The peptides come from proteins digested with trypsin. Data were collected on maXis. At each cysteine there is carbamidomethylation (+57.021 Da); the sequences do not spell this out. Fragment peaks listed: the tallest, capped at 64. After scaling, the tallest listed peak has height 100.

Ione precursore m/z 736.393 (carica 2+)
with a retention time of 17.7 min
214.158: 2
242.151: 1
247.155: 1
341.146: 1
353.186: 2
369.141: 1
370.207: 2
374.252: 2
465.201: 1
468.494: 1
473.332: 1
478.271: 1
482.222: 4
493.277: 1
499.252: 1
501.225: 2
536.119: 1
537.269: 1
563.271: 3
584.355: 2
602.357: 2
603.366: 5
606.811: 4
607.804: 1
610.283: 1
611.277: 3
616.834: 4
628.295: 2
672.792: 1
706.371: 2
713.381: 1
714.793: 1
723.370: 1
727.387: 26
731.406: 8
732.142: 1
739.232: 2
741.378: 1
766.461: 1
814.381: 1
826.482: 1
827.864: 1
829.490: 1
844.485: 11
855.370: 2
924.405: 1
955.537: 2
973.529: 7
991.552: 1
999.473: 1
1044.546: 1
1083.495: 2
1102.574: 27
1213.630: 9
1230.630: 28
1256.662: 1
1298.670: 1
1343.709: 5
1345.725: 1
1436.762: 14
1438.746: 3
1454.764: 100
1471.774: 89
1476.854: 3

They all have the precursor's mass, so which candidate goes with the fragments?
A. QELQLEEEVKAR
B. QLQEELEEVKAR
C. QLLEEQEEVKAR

The answer is B. Matched b and y ions: 8 for A, 14 for B and 8 for C.

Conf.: almost certain, 99%
Peak assignments:
* 214.158 = a2
* 242.151 = b2
* 353.186 = b3-NH3
* 370.207 = b3
* 374.252 = y3
* 478.271 = y8-H2O²⁺
* 482.222 = b4-NH3
* 499.252 = b4
* 584.355 = y5-H2O
* 602.357 = y5
* 606.811 = y10-H2O²⁺
* 610.283 = b5-H2O
* 611.277 = b5-NH3
* 628.295 = b5
* 713.381 = a6
* 723.370 = b6-H2O
* 727.387 = precursor-H2O²⁺
* 731.406 = y6
* 741.378 = b6
* 826.482 = y7-H2O
* 844.485 = y7
* 973.529 = y8
* 999.473 = b8
* 1102.574 = y9
* 1230.630 = y10
* 1343.709 = y11
* 1471.774 = precursor